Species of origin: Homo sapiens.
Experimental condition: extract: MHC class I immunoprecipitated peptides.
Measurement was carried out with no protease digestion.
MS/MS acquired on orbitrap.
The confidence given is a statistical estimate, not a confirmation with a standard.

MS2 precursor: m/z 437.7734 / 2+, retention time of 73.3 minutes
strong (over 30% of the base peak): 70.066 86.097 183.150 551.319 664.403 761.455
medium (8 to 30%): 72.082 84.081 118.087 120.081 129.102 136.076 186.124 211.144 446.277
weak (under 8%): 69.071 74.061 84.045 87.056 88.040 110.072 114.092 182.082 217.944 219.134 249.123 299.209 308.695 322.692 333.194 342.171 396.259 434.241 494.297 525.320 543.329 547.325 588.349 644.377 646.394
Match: LPLGKFTV
Match probability: 0.99
PTMs: none
Elemental formula: C43H71N9O10
Precursor mass error: -0.2 ppm
Intensity explained: 84%
Bond coverage: 6 of 7
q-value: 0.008
Protein match: Mini-chromosome maintenance complex-binding protein (MCMBP, Q9BTE3)
Observed mass: 873.532 Da
Stretches of unproven order: K5-F6
What each peak is: 70.066 (Imm-P), 72.082 (Imm-V), 74.061 (Imm-T), 84.081 (Imm-K-NH3), 86.097 (Imm-L/I), 118.087 (y1), 120.081 (Imm-F), 183.150 (a2), 186.124 (internal-GK), 211.144 (b2), 219.134 (y2), 249.123 (internal-FT), 299.209 (internal-LGK), 333.194 (internal-GKF), 396.259 (internal-PLGK), 434.241 (internal-GKFT), 446.277 (internal-LGKF), 494.297 (y4), 543.329 (internal-PLGKF), 551.319 (y5), 644.377 (internal-PLGKFT), 646.394 (y6-H2O), 664.403 (y6), 761.455 (y7)